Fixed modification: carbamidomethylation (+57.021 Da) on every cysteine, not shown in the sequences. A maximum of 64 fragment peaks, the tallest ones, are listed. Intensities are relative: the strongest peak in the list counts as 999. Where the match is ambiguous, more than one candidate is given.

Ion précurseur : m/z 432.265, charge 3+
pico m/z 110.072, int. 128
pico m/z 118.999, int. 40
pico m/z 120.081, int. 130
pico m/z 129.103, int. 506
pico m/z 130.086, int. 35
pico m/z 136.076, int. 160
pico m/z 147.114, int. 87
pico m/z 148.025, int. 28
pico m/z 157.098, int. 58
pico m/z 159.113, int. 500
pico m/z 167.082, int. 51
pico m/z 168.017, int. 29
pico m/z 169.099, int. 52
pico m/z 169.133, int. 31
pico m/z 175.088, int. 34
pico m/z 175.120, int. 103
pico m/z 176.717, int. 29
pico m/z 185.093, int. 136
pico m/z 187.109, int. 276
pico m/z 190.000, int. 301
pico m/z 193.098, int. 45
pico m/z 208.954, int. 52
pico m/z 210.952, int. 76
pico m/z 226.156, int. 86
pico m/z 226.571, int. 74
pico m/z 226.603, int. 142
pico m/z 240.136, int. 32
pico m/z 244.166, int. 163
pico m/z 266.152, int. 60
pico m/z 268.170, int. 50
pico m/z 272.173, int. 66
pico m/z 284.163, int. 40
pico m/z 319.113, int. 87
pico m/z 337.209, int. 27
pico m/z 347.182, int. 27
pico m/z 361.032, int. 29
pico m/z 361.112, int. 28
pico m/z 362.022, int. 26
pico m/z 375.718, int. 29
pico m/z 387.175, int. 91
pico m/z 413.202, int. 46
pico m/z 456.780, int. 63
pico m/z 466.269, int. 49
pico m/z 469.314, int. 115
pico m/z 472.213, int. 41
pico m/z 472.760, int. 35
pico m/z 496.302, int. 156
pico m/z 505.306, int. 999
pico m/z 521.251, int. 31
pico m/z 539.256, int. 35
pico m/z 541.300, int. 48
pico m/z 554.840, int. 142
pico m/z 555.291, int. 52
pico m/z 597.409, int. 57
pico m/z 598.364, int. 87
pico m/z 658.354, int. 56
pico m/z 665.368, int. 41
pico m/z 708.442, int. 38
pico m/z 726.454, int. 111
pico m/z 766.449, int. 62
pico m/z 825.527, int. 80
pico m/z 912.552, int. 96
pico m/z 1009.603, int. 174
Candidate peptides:
#1 VSVPSVEKPKPK (prob. 99%)
Mods: none; Formula: C59H103N15O17; Theoretical neutral mass: 1293.7656 Da; Order taken from the database: P9-K10
Labelled peaks: y1-H2O = 129.103, y1-NH3 = 130.086, y1 = 147.114, internal PS-CO = 157.098, a2 = 159.113, internal PS-H2O = 167.082, b2-H2O = 169.099, internal PS = 185.093, b2 = 187.109, y2-H2O = 226.156, y2 = 244.166, internal SVP-H2O = 266.152, b3-H2O = 268.170, internal SVP = 284.163, y9+++ = 337.209, internal PSVE = 413.202, y8++ = 456.780, y4 = 469.314, y9-H2O++ = 496.302, y9++ = 505.306, internal PSVEK = 541.300, y10++ = 554.840, y5 = 597.409, y11++ = 598.364, y6-H2O = 708.442, y6 = 726.454, y7 = 825.527, y8 = 912.552, y9 = 1009.603

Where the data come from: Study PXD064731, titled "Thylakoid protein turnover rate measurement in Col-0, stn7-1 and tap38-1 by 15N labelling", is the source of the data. organism=Arabidopsis thaliana. Conditions of this sample: strain: Col-0; genotype: wild type; treatment: 15N metabolic labelling. Protein digestion was performed with trypsin. The spectra come from Orbitrap Exploris 240, and fragmentation was by HCD.